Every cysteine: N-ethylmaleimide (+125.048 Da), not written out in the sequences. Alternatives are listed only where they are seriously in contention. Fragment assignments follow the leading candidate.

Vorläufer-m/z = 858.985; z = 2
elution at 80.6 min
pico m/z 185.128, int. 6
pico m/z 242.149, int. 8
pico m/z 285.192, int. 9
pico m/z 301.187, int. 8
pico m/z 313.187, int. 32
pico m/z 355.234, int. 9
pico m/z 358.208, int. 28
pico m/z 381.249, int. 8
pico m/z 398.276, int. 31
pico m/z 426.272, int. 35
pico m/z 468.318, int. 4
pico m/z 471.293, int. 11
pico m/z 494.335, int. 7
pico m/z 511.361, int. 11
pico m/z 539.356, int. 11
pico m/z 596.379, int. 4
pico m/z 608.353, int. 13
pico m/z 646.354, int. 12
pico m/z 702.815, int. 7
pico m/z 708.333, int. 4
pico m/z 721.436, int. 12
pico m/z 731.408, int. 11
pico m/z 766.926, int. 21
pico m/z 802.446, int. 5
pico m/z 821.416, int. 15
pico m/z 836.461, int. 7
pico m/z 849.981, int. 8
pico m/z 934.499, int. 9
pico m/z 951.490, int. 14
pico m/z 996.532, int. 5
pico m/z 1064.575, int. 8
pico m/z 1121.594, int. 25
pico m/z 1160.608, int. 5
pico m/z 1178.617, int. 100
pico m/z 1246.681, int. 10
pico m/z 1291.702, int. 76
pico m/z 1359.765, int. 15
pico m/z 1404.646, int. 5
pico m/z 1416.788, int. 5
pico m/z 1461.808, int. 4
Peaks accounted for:
- b2, 185.128
- int(AGI), 242.149
- a4, 285.192
- y3, 301.187
- b4, 313.187
- int(AGIL), 355.234
- y4, 358.208
- a5, 398.276
- b5, 426.272
- y5, 471.293
- a6, 511.361
- b6, 539.356
- b7, 596.379
- y6, 608.353
- y13++, 646.354
- y7, 721.436
- y15++, 731.408
- y16++, 766.926
- y17++, 802.446
- y8, 836.461
- parent-H2O++, 849.981
- y9, 951.490
- b11, 996.532
- y10, 1064.575
- y11, 1121.594
- y12-H2O, 1160.608
- y12, 1178.617
- b13, 1246.681
- y13, 1291.702
- b14, 1359.765
- b15, 1416.788
- y15, 1461.808
Best hit: LAAGILGGLDDIHIGPGK
Assignment confidence: secure, 99%
Close rivals: none found
Modified residues: none
Formula: C77H129N21O23
Monoisotopic mass: 1715.9570 Da
Matched intensity: 90%
Backbone bonds with an ion: 15 of 17
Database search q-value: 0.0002

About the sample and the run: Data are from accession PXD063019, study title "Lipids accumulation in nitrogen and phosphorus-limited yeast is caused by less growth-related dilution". Species in the dataset: Yarrowia lipolytica and Rhodotorula toruloides. Experimental condition: strain: IFO0880; material: cells; method: label-free data-dependent acquisition, Orbitrap Fusion Lumos. The enzyme used for digestion was trypsin. Note that fragmentation was by HCD.